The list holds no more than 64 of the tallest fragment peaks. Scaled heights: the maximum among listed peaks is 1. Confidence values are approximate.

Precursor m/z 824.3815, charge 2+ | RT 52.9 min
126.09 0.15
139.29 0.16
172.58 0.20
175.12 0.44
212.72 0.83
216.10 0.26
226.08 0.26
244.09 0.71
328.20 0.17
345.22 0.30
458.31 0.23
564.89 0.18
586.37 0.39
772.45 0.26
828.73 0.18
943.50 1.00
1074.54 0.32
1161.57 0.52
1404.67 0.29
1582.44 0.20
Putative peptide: NEDQSMGNWQIK(ac)R (confident)
Calculated monoisotopic mass: 1646.7471 Da | Precursor mass error: +0.8 ppm | Cleavages seen: 9 of 12 | Protein match: Prelamin-A/C (LMNA, P02545) | Protein positions: 459-471 | Neutral mass: 1646.748 Da | Order not fixed by the main ion series: N1-E2, D3-Q4, G7-N8
Interpreted peaks: {"126.09": "Imm-K(ac)-NH3", "175.12": "y1+", "216.10": "a2+", "226.08": "b2-H2O+", "244.09": "b2+", "328.20": "y2-NH3+", "345.22": "y2+", "458.31": "y3+", "586.37": "y4+", "772.45": "y5+", "943.50": "y7+", "1074.54": "y8+", "1161.57": "y9+", "1404.67": "y11+"}

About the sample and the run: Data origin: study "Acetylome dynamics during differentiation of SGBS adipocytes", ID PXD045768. Sample origin: Homo sapiens. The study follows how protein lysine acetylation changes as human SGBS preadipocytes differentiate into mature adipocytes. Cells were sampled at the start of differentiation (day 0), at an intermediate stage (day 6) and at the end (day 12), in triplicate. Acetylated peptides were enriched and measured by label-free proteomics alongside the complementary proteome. Conditions of this sample: strain: SGBS; material: differentiating adipocytes (cells); treatment: adipogenic differentiation; extract: acetyl-lysine immunoaffinity enriched peptides. The peptides result from digestion with trypsin. The mass spectrometer was Q Exactive HF.